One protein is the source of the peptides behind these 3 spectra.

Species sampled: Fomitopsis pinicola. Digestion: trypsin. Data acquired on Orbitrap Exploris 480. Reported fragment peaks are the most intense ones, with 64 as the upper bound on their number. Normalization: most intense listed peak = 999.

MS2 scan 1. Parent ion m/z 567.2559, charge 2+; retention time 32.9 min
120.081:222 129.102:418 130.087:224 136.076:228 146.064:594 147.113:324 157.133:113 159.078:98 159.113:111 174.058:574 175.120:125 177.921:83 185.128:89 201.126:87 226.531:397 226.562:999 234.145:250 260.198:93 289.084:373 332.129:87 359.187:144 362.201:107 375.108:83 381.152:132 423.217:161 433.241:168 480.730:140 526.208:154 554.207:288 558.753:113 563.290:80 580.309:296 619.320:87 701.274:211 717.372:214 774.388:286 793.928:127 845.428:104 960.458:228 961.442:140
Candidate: (ac)-MDAGHFAQSK
Match confidence: near certain
Close rivals: none in contention
Peaks accounted for: 147.113 y1+, 234.145 y2+, 362.201 y3+, 433.241 y4+, 580.309 y5+, 717.372 y6+, 359.187 y6++, 774.388 y7+, 845.428 y8+, 423.217 y8++, 960.458 y9+, 480.730 y9++, 174.058 b1+, 289.084 b2+, 554.207 b5+, 701.274 b6+, 129.102 y1-H2O+, 130.087 y1-NH3+, 563.290 y5-NH3+, 146.064 a1+, 332.129 a3+, 526.208 a5+, 558.753 prec-NH3++, 381.152 internal-DAGH, 120.081 Imm-F

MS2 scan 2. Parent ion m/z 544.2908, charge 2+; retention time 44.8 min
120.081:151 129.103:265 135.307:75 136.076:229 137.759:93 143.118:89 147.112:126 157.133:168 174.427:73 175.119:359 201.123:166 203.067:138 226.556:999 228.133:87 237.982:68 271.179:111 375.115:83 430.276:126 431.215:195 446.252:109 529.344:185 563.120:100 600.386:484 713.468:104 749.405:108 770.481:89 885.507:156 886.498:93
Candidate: SDDGIAVIAAR
Match confidence: near certain
Close rivals: none in contention
Peaks accounted for: 175.119 y1+, 430.276 y4+, 529.344 y5+, 600.386 y6+, 713.468 y7+, 770.481 y8+, 885.507 y9+, 203.067 b2+, 375.115 b4+

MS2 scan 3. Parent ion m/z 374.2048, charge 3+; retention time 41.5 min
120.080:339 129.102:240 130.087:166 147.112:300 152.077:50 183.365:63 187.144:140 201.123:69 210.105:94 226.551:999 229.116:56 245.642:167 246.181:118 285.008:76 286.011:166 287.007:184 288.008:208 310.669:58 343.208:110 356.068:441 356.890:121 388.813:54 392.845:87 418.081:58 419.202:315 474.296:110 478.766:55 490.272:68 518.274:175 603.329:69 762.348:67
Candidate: FRDVEDLVK
Match confidence: near certain
Close rivals: none in contention
Peaks accounted for: 147.112 y1+, 246.181 y2+, 474.296 y4+, 603.329 y5+, 419.202 b3+, 210.105 b3++, 518.274 b4+, 762.348 b6+, 129.102 y1-H2O+, 130.087 y1-NH3+, 120.080 Imm-F

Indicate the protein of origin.
Uncharacterized protein (FOMPIDRAFT_1156848, S8FTQ8, Fomitopsis schrenkii).

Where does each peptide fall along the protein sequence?
MDAGHFAQSK (1-10), SDDGIAVIAAR (101-111), FRDVEDLVK (662-670).

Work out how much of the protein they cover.
A total of 30 of 678 residues (4%).